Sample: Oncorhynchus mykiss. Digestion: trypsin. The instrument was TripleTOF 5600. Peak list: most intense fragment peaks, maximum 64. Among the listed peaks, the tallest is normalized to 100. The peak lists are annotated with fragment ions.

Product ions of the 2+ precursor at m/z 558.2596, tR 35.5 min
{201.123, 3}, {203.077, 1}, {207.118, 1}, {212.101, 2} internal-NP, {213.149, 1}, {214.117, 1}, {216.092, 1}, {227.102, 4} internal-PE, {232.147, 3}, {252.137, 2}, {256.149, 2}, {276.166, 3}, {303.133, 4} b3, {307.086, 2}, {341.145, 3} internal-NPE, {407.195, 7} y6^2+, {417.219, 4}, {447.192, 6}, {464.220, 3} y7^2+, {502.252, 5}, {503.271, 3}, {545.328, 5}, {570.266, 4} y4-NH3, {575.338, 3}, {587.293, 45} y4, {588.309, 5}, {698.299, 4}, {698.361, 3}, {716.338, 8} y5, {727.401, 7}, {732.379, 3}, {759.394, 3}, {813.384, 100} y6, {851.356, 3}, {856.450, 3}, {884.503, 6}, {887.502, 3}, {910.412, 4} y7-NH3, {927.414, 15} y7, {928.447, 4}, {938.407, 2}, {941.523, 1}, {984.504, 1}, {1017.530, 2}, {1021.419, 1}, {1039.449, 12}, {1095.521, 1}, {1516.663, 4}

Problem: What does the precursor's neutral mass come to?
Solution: The expression (m/z − 1.00728) × 2 evaluates to 1114.505 Da.

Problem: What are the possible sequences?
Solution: STNPEPWER
Estimated probability: 0.98

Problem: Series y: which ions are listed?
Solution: y4, y5, y6 and y7.

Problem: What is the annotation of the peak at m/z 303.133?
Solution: That's b3 at m/z 303.133, in other words the first 3 residues (STN), charge 1+.

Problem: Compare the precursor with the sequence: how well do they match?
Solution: m/z calculated: 558.2594. Resulting error: +0.3 ppm.